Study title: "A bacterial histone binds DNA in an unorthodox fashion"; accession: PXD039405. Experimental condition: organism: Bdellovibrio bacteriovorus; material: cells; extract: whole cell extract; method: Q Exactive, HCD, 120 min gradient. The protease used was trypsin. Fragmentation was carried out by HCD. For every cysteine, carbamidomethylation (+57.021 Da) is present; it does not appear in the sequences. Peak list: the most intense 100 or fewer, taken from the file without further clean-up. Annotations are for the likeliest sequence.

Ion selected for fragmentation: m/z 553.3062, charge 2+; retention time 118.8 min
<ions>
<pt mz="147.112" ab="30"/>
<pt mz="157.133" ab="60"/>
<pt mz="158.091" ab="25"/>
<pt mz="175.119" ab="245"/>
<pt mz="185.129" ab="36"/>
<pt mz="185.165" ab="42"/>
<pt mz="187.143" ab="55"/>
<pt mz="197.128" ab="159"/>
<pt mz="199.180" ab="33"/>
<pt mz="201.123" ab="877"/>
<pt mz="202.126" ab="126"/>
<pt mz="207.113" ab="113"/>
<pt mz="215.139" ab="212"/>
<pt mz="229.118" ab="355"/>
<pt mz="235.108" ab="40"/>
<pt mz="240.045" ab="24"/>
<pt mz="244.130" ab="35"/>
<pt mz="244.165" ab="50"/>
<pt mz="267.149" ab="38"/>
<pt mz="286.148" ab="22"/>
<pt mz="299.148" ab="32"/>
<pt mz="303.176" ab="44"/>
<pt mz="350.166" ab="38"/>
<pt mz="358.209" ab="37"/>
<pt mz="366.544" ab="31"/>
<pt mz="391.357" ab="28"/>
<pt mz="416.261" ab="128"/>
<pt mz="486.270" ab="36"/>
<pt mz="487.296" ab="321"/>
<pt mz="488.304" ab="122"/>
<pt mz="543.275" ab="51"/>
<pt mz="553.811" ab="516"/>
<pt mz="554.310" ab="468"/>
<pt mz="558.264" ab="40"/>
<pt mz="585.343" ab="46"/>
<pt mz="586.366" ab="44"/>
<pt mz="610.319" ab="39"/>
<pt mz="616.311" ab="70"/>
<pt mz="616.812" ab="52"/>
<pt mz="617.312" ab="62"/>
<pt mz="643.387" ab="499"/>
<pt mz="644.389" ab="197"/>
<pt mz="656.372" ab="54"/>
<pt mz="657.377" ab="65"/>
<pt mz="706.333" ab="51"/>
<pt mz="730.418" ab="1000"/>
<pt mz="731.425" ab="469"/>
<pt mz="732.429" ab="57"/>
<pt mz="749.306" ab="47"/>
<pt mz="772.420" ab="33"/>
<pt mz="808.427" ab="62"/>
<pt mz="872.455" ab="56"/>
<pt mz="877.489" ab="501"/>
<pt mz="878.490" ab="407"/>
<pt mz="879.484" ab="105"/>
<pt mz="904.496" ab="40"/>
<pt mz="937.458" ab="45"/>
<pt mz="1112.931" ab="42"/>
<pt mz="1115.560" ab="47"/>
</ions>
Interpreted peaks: {"157.133": "int. AL-CO", "158.091": "y1-NH3", "175.119": "y1", "185.129": "int. AL", "201.123": "a2", "202.126": "a2 iso1", "207.113": "int. FS-CO", "229.118": "b2", "235.108": "int. FS", "244.130": "int. SGV", "286.148": "y2-NH3", "303.176": "y2", "416.261": "y3", "487.296": "y4", "488.304": "y4 iso1", "586.366": "y5", "643.387": "y6", "644.389": "y6 iso1", "730.418": "y7", "731.425": "y7 iso1", "732.429": "y7 iso2", "877.489": "y8", "878.490": "y8 iso1"}
First choice: DLFSGVALQR
Match probability: 99%
Close rivals: none
Modifications: none
Molecular formula: C49H80N14O15
Theoretical neutral mass: 1104.5928 Da
Error: +4.6 ppm
Share of listed intensity explained: 67%
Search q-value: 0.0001
Neutral mass: 1104.598 Da
Order taken from the database: D1-L2